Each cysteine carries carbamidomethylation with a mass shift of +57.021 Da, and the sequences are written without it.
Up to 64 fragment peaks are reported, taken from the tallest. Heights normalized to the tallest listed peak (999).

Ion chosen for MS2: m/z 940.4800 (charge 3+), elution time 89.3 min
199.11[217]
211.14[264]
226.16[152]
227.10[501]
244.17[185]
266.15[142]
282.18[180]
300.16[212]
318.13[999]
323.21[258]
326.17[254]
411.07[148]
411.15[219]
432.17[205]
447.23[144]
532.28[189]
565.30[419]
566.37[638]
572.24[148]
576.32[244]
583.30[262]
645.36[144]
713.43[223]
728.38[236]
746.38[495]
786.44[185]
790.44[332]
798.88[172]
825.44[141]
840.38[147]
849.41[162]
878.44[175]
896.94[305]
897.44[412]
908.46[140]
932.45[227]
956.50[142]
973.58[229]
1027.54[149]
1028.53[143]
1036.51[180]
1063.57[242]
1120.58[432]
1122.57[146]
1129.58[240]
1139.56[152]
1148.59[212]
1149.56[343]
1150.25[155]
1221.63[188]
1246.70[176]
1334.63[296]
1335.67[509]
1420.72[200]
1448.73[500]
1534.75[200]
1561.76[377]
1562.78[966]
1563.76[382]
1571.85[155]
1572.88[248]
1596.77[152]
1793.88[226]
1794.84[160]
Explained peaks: 576.32 (y5) | 790.44 (y7 +TL) | 1063.57 (y10 +SSV) | 1120.58 (y11 +G) | 1221.63 (y12 +T) | 1596.77 (y16) | 798.88 (y16(2+)) | 896.94 (y18(2+) +PV) | 932.45 (y19(2+) +A) | 300.16 (b3 +[+26.0157]-TTA) | 583.30 (b6 +PSV) | 746.38 (b7 +Y) | 956.50 (b9 +PL) | 1027.54 (b10 +A) | 1028.53 (y21-18(2+)) | 565.30 (b6-18) | 728.38 (b7-18) | 282.18 (internal-PLA) | 572.24 (internal-PVCGGT)
Peptide: [+26.0157]-TTAPSVYPLAPVCGGTTGSSVTLGCLVK (prob. 0.35)

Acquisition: Species: Mus musculus. Proteins were cut into peptides with trypsin. Spectra were acquired by HCD fragmentation; the instrument was Q Exactive HF.